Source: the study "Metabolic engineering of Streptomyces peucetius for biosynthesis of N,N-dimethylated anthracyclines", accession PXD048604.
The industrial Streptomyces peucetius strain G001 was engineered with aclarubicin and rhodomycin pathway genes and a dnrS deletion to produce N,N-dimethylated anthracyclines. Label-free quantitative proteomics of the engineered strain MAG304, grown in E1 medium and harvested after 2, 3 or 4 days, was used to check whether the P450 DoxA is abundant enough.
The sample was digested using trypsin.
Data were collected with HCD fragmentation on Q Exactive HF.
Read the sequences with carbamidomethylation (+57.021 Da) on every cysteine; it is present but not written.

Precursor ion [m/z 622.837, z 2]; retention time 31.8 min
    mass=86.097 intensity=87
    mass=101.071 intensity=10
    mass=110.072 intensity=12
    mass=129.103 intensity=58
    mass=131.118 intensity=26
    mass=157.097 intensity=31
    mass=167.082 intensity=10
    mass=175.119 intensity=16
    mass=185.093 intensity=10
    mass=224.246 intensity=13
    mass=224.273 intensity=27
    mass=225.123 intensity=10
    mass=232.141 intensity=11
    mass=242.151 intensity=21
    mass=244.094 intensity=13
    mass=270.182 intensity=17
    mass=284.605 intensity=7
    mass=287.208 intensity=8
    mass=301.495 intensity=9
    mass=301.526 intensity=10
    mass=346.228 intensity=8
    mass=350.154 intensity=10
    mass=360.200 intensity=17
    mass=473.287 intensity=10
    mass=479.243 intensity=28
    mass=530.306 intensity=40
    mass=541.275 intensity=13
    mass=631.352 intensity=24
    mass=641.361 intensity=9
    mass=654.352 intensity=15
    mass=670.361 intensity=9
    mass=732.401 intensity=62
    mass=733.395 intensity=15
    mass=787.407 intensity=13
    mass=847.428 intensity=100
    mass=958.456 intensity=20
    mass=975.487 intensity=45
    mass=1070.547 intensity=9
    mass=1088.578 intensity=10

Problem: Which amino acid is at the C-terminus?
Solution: G (glycine).

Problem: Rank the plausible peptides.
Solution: GVLQDTTGIQRG
Est. probability: 0.99

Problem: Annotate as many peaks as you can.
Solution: 86.097 -> Imm-L/I; 101.071 -> Imm-Q; 129.103 -> a2; 157.097 -> b2; 232.141 -> y2; 242.151 -> internal LQ; 244.094 -> internal QD; 270.182 -> b3; 360.200 -> y3; 473.287 -> y4; 479.243 -> y9-H2O 2+; 530.306 -> y5; 631.352 -> y6; 732.401 -> y7; 847.428 -> y8; 958.456 -> y9-NH3; 975.487 -> y9; 1088.578 -> y10

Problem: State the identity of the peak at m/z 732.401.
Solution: The peak at m/z 732.401 is the ion y7, which here means the last 7 residues (TTGIQRG), charge 1+.

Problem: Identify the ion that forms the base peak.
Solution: Peak at m/z 847.428, assigned y8: the last 8 residues (DTTGIQRG), charge 1+.

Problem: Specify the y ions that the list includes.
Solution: y2, y3, y4, y5, y6, y7, y8, y9 and y10.